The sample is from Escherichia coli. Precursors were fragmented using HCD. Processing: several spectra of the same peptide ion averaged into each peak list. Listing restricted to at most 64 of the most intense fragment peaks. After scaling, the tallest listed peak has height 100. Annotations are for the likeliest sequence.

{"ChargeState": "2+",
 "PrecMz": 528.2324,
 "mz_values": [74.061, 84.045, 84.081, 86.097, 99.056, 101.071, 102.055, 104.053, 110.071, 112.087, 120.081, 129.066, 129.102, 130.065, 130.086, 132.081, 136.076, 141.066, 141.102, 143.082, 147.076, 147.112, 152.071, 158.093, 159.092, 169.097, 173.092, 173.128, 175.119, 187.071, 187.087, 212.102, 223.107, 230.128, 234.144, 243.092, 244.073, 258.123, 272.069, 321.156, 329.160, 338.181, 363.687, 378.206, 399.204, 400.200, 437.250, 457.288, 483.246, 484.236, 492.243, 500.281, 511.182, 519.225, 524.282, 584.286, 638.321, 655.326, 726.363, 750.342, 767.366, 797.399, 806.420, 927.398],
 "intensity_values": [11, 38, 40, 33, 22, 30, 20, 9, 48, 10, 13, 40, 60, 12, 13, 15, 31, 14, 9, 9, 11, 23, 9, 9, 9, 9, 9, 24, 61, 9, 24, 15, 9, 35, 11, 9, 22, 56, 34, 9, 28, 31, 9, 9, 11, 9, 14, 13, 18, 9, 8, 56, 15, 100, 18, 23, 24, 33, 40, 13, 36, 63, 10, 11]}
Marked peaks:
mz,ion
519.225,prec-H2O++
175.119,y1
84.045,imm. E-H2O
767.366,y6
272.069,b2-NH3
338.181,y2
136.076,imm. Y
101.071,a1
638.321,y5
102.055,imm. E
524.282,y4
437.250,y3
750.342,y6-NH3
927.398,y7
112.087,imm. R-NH3
158.093,y1-NH3
321.156,y2-NH3
Suggested sequence: QC[Carbamidomethyl]ENSVYR
Confidence: near certain, 99%
Modified residues: carbamidomethylation on C2; Theoretical neutral mass: 1054.4502 Da; Protein: UvrABC system protein C (uvrC, P0A8G0); Protein's organism: Escherichia coli